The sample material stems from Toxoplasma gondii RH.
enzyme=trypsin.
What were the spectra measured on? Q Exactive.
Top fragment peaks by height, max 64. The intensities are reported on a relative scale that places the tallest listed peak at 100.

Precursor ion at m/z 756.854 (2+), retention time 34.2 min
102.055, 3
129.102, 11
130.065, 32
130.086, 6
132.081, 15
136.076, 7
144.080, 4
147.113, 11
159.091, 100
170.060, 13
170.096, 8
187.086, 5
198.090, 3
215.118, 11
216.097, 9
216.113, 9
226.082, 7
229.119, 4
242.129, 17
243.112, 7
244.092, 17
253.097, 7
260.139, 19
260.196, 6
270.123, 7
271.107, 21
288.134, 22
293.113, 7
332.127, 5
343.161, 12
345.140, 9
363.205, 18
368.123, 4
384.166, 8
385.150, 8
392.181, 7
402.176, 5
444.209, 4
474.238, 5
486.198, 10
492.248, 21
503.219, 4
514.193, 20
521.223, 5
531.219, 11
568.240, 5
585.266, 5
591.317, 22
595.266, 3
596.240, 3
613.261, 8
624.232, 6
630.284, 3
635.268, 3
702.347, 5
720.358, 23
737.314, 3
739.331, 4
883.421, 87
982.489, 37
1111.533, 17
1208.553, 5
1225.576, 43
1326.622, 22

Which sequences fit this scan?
{"WTNEVYEVECIK": 0.99}

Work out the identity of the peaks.
147.11 (y1), 260.20 (y2), 363.21 (y3), 492.25 (y4), 591.32 (y5), 720.36 (y6), 883.42 (y7), 982.49 (y8), 1111.53 (y9), 1225.58 (y10), 1326.62 (y11), 288.13 (b2), 402.18 (b3), 531.22 (b4), 630.28 (b5), 129.10 (y1-H2O), 130.09 (y1-NH3), 474.24 (y4-H2O), 702.35 (y6-H2O), 1208.55 (y10-NH3), 270.12 (b2-H2O), 384.17 (b3-H2O), 385.15 (b3-NH3), 514.19 (b4-NH3), 613.26 (b5-NH3), 260.14 (a2), 216.10 (internal-TN), 226.08 (internal-NE-H2O), 229.12 (internal-EV), 244.09 (internal-NE), 293.11 (internal-YE), 332.13 (internal-VEC), 343.16 (internal-NEV), 345.14 (internal-TNE), 392.18 (internal-EVY), 444.21 (internal-TNEV), 521.22 (internal-EVYE), 102.06 (E immonium), 136.08 (Y immonium), 159.09 (W immonium)

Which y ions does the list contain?
y1, y2, y3, y4, y5, y6, y7, y8, y9, y10 and y11.

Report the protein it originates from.
Alveolin domain containing intermediate filament IMC1 (BN1205_024030, A0A0F7V263), residues 380 to 391.

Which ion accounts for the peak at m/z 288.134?
You are looking at b2 at m/z 288.134, which corresponds to the first 2 residues (WT), charge 1+.

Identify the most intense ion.
m/z 159.091 is assigned as W immonium, that is, the immonium ion of tryptophan.